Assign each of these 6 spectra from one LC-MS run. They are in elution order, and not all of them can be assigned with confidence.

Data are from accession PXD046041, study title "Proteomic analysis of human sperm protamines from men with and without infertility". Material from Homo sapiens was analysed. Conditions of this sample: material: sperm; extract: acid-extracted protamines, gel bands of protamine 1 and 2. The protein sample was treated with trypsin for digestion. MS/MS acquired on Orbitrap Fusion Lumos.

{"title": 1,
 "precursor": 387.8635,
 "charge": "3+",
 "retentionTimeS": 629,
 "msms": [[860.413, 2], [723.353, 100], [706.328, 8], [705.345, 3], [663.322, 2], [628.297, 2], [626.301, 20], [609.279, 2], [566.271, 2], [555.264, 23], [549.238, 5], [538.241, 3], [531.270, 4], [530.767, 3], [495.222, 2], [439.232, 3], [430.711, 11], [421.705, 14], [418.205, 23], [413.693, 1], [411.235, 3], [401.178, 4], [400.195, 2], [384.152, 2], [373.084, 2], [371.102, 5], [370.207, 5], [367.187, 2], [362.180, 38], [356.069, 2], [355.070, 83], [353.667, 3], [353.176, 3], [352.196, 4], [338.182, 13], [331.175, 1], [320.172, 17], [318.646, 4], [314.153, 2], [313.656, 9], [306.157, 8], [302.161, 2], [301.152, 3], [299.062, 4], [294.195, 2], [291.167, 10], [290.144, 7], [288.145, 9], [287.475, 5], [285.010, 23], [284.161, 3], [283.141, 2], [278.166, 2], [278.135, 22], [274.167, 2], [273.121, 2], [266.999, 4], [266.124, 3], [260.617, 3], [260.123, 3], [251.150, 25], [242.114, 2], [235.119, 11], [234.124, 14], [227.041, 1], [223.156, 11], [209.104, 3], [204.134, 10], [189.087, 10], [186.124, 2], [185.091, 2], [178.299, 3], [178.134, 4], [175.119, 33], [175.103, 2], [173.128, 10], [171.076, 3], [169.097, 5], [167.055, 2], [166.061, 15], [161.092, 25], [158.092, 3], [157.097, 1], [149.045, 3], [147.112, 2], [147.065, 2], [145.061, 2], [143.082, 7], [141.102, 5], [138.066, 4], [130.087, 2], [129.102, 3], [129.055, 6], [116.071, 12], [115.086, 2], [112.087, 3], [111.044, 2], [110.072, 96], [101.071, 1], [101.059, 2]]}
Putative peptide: TSLHPAHQDR
Confidence in the match: 99%
Theoretical neutral mass: 1160.5687 Da
Explained peaks: 175.12 = y1 | 290.14 = y2 | 418.21 = y3 | 555.26 = y4 | 278.14 = y4++ | 626.30 = y5 | 313.66 = y5++ | 723.35 = y6 | 362.18 = y6++ | 860.41 = y7 | 430.71 = y7++ | 287.48 = y7+++ | 530.77 = y9++ | 189.09 = b2 | 439.23 = b4 | 158.09 = y1-NH3 | 273.12 = y2-NH3 | 400.20 = y3-H2O | 401.18 = y3-NH3 | 538.24 = y4-NH3 | 609.28 = y5-NH3 | 705.35 = y6-H2O | 706.33 = y6-NH3 | 353.18 = y6-H2O++ | 353.67 = y6-NH3++ | 421.71 = y7-H2O++ | 171.08 = b2-H2O | 284.16 = b3-H2O | 161.09 = a2 | 411.24 = a4 | 141.10 = internal PA-CO | 169.10 = internal PA | 209.10 = internal AH | 223.16 = internal LH-CO | 235.12 = internal HP | 251.15 = internal LH | 266.12 = internal HQ | 306.16 = internal HPA | 320.17 = internal SLH-H2O | 338.18 = internal SLH | 549.24 = internal PAHQD | 101.07 = Imm-Q | 110.07 = Imm-H | 112.09 = Imm-R-NH3 | 531.27 = y9++ isotope

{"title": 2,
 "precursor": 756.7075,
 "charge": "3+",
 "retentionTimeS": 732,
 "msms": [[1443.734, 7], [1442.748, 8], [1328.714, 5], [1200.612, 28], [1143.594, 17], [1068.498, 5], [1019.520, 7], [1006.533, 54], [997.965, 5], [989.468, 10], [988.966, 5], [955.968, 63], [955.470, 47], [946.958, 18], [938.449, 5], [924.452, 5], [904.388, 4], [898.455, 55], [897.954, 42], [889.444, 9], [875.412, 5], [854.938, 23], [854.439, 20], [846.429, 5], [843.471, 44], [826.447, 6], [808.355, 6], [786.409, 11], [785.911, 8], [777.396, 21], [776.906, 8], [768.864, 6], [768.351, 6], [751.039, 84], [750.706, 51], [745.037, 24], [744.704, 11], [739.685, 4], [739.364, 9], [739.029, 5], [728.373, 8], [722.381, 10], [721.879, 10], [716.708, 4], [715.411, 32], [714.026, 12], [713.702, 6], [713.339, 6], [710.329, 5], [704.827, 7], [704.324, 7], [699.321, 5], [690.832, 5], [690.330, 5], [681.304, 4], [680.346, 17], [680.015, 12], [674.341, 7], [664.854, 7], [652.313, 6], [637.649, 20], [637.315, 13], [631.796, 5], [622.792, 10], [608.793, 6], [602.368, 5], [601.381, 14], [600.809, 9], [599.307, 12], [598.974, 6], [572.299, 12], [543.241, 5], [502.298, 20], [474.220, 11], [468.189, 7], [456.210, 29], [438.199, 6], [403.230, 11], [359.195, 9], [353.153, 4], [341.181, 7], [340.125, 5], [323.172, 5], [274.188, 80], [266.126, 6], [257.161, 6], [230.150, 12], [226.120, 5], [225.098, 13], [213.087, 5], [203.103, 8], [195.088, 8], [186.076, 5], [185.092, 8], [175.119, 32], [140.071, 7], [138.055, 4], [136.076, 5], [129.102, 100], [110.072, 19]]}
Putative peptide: ETKN(deam)SHQNKGHYQNVVEVR
Confidence in the match: 99%
Theoretical neutral mass: 2267.1043 Da
Explained peaks: 175.12 = y1 | 274.19 = y2 | 403.23 = y3 | 502.30 = y4 | 715.41 = y6 | 843.47 = y7 | 1006.53 = y8 | 1143.59 = y9 | 572.30 = y9++ | 1200.61 = y10 | 600.81 = y10++ | 1328.71 = y11 | 664.85 = y11++ | 1442.75 = y12 | 721.88 = y12++ | 785.91 = y13++ | 854.44 = y14++ | 897.95 = y15++ | 955.47 = y16++ | 637.32 = y16+++ | 1019.52 = y17++ | 680.02 = y17+++ | 359.20 = b3 | 474.22 = b4 | 1068.50 = b9 | 631.80 = b11++ | 713.34 = b12++ | 997.97 = b17++ | 257.16 = y2-NH3 | 826.45 = y7-NH3 | 776.91 = y13-H2O++ | 777.40 = y13-NH3++ | 889.44 = y15-NH3++ | 946.96 = y16-NH3++ | 213.09 = b2-H2O | 341.18 = b3-H2O | 456.21 = b4-H2O | 543.24 = b5-H2O | 808.36 = b7-H2O | 622.79 = b11-H2O++ | 704.32 = b12-H2O++ | 768.35 = b13-H2O++ | 875.41 = b15-NH3++ | 924.45 = b16-H2O++ | 988.97 = b17-H2O++ | 989.47 = b17-NH3++ | 203.10 = a2 | 750.71 = prec-H2O+++ | 751.04 = prec-NH3+++ | 195.09 = internal GH | 225.10 = internal SH | 230.15 = internal TK | 266.13 = internal HQ | 340.13 = internal N(deam)SH | 110.07 = Imm-H | 136.08 = Imm-Y | 637.65 = y16+++ isotope | 680.35 = y17+++ isotope | 704.83 = b12-H2O++ isotope | 722.38 = y12++ isotope | 786.41 = y13++ isotope | 854.94 = y14++ isotope | 898.46 = y15++ isotope | 955.97 = y16++ isotope

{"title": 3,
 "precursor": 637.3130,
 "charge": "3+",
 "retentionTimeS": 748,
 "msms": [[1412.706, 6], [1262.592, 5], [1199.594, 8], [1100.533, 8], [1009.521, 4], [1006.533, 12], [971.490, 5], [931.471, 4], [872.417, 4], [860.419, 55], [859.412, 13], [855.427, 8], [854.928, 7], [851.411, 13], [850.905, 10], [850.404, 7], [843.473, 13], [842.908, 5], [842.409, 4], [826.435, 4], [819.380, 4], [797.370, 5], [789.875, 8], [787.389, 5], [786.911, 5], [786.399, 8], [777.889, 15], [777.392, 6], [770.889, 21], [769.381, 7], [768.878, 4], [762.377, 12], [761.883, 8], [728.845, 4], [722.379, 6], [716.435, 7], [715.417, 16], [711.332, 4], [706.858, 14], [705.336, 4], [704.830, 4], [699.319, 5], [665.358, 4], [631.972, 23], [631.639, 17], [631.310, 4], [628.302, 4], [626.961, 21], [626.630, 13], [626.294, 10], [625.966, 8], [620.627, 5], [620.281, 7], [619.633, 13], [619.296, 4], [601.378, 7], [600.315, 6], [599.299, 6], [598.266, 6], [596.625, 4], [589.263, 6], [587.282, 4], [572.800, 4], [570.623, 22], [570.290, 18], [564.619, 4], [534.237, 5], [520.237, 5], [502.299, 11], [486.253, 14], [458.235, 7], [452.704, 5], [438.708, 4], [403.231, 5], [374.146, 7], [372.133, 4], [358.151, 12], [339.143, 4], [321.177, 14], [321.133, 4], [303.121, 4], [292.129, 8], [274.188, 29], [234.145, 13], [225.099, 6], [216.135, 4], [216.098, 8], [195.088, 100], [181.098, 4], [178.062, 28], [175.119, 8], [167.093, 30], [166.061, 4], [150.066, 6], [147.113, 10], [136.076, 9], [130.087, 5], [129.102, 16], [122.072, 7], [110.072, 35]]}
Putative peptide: NSHQN(deam)KGHYQNVVEVR
Confidence in the match: 65%
Could also be: NSHQ(deam)NKGHYQNVVEVR, probability 10%
Explained peaks (best match): 175.12 = y1 | 274.19 = y2 | 403.23 = y3 | 502.30 = y4 | 601.38 = y5 | 715.42 = y6 | 843.47 = y7 | 1006.53 = y8 | 722.38 = y12++ | 786.40 = y13++ | 854.93 = y14++ | 570.29 = y14+++ | 599.30 = y15+++ | 339.14 = b3 | 452.70 = b8++ | 534.24 = b9++ | 598.27 = b10++ | 704.83 = b12++ | 826.44 = y7-NH3 | 777.39 = y13-H2O++ | 777.89 = y13-NH3++ | 321.13 = b3-H2O | 225.10 = b4-H2O++ | 589.26 = b10-H2O++ | 859.41 = b15-H2O++ | 631.31 = prec-H2O+++ | 631.64 = prec-NH3+++ | 358.15 = internal GHY | 110.07 = Imm-H | 136.08 = Imm-Y | 570.62 = y14+++ isotope | 631.97 = prec-NH3+++ isotope | 705.34 = b12++ isotope | 855.43 = y14++ isotope

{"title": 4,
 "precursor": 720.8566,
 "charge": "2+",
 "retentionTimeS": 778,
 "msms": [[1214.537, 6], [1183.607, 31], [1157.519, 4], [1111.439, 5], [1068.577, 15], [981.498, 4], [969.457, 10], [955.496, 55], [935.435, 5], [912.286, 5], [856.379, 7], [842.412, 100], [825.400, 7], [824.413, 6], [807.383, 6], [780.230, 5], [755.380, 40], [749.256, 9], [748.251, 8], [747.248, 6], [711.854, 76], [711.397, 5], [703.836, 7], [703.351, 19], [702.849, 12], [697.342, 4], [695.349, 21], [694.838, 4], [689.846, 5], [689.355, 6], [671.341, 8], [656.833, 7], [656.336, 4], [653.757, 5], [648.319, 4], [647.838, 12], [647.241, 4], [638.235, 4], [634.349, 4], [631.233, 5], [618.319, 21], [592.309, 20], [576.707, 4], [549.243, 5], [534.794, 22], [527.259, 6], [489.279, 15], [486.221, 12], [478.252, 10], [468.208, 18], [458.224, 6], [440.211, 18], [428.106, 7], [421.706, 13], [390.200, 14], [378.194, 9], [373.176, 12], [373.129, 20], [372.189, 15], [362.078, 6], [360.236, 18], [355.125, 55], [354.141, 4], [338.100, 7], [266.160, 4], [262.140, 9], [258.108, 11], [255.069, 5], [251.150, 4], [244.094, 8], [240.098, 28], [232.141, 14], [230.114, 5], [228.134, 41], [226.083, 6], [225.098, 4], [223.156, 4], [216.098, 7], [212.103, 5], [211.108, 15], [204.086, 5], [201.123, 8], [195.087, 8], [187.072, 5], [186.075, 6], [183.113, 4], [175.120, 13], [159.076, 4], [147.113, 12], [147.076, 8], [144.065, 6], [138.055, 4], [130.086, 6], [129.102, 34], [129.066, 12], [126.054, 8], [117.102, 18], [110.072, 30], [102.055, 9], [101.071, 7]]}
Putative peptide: EQDLLSHEQ(deam)KGR
Confidence in the match: 99%
Theoretical neutral mass: 1439.7005 Da
Explained peaks: 175.12 = y1 | 232.14 = y2 | 360.24 = y3 | 489.28 = y4 | 618.32 = y5 | 755.38 = y6 | 378.19 = y6++ | 842.41 = y7 | 421.71 = y7++ | 955.50 = y8 | 478.25 = y8++ | 1068.58 = y9 | 534.79 = y9++ | 1183.61 = y10 | 592.31 = y10++ | 656.34 = y11++ | 258.11 = b2 | 486.22 = b4 | 240.10 = b2-H2O | 355.13 = b3-H2O | 468.21 = b4-H2O | 102.06 = a1 | 230.11 = a2 | 458.22 = a4 | 711.85 = prec-H2O++ | 183.11 = internal LS-H2O | 201.12 = internal LS | 216.10 = internal QD-CO | 225.10 = internal SH | 244.09 = internal QD | 354.14 = internal SHE | 101.07 = Imm-Q | 110.07 = Imm-H | 656.83 = y11++ isotope

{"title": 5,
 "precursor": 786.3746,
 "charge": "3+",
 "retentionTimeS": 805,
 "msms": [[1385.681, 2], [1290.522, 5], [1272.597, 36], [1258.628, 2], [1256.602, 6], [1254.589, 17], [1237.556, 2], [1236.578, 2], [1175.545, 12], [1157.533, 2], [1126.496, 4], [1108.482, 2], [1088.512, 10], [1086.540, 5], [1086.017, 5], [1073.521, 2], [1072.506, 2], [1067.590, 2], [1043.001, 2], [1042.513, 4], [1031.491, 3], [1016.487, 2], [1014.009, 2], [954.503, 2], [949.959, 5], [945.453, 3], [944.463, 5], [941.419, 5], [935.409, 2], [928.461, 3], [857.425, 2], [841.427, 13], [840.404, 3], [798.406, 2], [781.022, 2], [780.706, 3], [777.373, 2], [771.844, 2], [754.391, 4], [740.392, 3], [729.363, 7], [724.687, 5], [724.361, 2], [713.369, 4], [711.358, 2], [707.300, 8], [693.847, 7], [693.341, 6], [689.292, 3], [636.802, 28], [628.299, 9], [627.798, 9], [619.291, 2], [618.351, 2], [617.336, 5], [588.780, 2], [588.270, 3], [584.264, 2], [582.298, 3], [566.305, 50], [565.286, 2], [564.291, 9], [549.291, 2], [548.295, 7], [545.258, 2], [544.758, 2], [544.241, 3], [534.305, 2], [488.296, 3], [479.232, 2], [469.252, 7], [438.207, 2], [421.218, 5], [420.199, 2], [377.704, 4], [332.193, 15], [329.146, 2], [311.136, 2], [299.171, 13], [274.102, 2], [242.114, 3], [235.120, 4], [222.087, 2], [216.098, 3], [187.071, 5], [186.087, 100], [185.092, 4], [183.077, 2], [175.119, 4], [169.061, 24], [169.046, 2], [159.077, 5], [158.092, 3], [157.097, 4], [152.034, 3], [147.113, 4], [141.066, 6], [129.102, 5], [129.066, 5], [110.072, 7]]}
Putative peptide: GESGQSTN(deam)REQDLLSHEQKGR
Confidence in the match: 70%
Could also be: GESGQSTNREQ(deam)DLLSHEQKGR, probability 20%; GESGQ(deam)STNREQDLLSHEQKGR, probability 10%
Explained peaks (best match): 175.12 = y1 | 488.30 = y4 | 617.34 = y5 | 754.39 = y6 | 377.70 = y6++ | 841.43 = y7 | 421.22 = y7++ | 954.50 = y8 | 1067.59 = y9 | 534.31 = y9++ | 798.41 = y13++ | 949.96 = y16++ | 1014.01 = y17++ | 1042.51 = y18++ | 1086.02 = y19++ | 187.07 = b2 | 274.10 = b3 | 1290.52 = b12 | 935.41 = b17++ | 158.09 = y1-NH3 | 469.25 = y8-NH3++ | 711.36 = y12-H2O++ | 169.06 = b2-H2O | 159.08 = a2 | 780.71 = prec-NH3+++ | 110.07 = Imm-H

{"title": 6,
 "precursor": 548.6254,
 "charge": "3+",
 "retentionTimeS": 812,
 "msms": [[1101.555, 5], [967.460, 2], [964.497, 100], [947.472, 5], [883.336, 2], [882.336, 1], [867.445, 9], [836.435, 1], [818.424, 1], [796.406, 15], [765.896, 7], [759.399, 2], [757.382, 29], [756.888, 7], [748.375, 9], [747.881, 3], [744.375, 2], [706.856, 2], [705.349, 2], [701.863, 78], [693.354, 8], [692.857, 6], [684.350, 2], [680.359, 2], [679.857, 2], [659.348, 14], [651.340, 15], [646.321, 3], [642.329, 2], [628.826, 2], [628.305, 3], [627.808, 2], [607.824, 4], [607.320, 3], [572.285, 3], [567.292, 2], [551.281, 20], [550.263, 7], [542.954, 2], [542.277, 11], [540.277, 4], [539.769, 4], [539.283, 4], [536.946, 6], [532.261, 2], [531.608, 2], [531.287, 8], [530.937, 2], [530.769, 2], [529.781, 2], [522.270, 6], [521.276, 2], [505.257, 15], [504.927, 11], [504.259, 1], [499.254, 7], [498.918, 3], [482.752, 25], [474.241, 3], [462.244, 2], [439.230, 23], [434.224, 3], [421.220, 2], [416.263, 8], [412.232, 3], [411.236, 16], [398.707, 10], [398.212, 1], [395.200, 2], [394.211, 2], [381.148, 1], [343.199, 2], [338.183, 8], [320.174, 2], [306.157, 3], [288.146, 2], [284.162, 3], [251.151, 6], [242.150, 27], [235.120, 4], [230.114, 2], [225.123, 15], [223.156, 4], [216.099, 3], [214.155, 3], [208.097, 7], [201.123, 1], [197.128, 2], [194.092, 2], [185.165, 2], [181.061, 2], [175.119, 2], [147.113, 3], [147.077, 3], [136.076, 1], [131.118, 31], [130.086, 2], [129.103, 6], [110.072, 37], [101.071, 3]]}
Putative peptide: LQTSLHPAHQDRLQ
Confidence in the match: 99%
Theoretical neutral mass: 1642.8540 Da
Explained peaks: 147.08 = y1 | 416.26 = y3 | 531.29 = y4 | 659.35 = y5 | 796.41 = y6 | 398.71 = y6++ | 867.45 = y7 | 434.22 = y7++ | 964.50 = y8 | 482.75 = y8++ | 1101.56 = y9 | 551.28 = y9++ | 607.82 = y10++ | 651.34 = y11++ | 701.86 = y12++ | 765.90 = y13++ | 242.15 = b2 | 343.20 = b3 | 692.86 = b12++ | 947.47 = y8-NH3 | 474.24 = y8-NH3++ | 542.28 = y9-H2O++ | 693.35 = y12-NH3++ | 756.89 = y13-H2O++ | 757.38 = y13-NH3++ | 225.12 = b2-NH3 | 684.35 = b12-NH3++ | 214.16 = a2 | 542.95 = prec-NH3+++ | 201.12 = internal SL | 223.16 = internal LH-CO | 230.11 = internal QT | 235.12 = internal HP | 251.15 = internal LH | 306.16 = internal HPA | 320.17 = internal SLH-H2O | 338.18 = internal SLH | 439.23 = internal TSLH | 101.07 = Imm-Q | 110.07 = Imm-H